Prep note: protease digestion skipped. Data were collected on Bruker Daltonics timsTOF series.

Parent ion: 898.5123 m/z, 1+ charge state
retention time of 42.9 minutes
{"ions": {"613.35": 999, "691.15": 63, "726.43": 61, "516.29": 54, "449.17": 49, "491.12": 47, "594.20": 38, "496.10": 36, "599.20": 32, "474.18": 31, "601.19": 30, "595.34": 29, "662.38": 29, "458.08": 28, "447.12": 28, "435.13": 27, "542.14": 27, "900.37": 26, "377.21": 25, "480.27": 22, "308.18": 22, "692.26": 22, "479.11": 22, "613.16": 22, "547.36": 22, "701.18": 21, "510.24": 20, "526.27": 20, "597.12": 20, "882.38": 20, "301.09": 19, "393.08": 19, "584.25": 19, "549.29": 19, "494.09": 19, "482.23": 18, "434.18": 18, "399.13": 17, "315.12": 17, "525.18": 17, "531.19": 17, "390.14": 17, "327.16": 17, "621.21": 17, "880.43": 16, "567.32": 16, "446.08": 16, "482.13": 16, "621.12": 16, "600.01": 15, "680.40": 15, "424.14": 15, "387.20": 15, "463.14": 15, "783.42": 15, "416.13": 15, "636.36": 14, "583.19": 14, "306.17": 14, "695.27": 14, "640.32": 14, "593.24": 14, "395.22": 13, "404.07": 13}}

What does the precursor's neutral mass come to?
Multiplying (m/z − 1.00728) by 1 gives a neutral mass of 897.505 Da.

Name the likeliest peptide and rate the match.
  ATIPPISSL | confident, 99%

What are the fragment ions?
306.17	y3
395.22	PPIS internal
480.27	b5
516.29	y5
595.34	y6-H2O
613.35	y6
662.38	b7-H2O
680.40	b7
726.43	y7

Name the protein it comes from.
Protein MMS22-like (MMS22L, Q6ZRQ5), residues 1057 to 1065.

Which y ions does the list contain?
y3, y5, y6 and y7.

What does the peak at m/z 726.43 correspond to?
m/z 726.43 = y7; the last 7 residues (IPPISSL), charge 1+.

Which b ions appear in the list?
b5 and b7.